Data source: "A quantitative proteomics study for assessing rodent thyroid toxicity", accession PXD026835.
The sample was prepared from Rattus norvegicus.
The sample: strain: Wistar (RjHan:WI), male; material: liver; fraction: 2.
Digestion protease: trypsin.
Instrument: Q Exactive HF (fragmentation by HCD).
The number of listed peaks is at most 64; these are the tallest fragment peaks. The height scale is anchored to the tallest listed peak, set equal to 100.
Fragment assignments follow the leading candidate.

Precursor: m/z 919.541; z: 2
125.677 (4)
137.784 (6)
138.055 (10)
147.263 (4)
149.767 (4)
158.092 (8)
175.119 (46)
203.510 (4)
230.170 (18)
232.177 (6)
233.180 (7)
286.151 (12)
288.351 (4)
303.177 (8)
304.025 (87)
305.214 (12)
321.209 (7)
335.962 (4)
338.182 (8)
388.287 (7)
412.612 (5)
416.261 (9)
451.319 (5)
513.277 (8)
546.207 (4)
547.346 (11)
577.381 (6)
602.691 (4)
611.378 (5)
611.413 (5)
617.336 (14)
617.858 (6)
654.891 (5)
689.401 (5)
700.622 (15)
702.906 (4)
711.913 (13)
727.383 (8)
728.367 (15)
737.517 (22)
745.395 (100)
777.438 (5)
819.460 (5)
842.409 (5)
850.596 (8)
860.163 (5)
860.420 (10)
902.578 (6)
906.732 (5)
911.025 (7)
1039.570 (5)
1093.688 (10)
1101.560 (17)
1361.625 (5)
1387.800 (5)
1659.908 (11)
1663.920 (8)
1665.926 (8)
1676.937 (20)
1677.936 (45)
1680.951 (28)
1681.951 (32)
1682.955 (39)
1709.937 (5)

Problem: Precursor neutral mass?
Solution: The expression (m/z − 1.00728) × 2 evaluates to 1837.067 Da.

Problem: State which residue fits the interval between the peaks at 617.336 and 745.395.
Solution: The peaks are 128.059 apart, matching glutamine (Q) with residue mass 128.059.

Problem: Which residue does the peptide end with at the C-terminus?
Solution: Arginine, written R.

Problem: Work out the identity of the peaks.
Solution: 175.119 (y1 +R); 303.177 (y2 +Q); 416.261 (y3 +I); 617.336 (y5 +SN); 745.395 (y6 +Q); 860.420 (y7 +D); 1101.560 (y9 +LQ); 737.517 (b1 +(tmtpro)-K(tmtpro)); 850.596 (b2 +L); 1093.688 (b4 +QD); 611.378 (b5 2+ +Q); 654.891 (b6 2+ +S); 711.913 (b7 2+ +N); 158.092 (y1-NH3); 286.151 (y2-NH3); 513.277 (y4-NH3); 727.383 (y6-H2O); 728.367 (y6-NH3); 842.409 (y7-H2O); 702.906 (b7-H2O 2+); 911.025 (parent-NH3 2+); 305.214 (cleaved tag)

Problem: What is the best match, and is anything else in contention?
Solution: (tmtpro)-K(tmtpro)LQDQSNIQR
Confidence in the match: 99%
Other candidates: none close

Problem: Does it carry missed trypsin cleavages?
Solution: 1; cleavage was missed after K1.

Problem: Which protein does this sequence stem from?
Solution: Alpha-1-macroglobulin (A1m, Q63041), residues 1422 to 1431; it is shared, with other genes numbering 1.

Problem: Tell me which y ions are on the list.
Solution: y1, y2, y3, y5, y6, y7 and y9.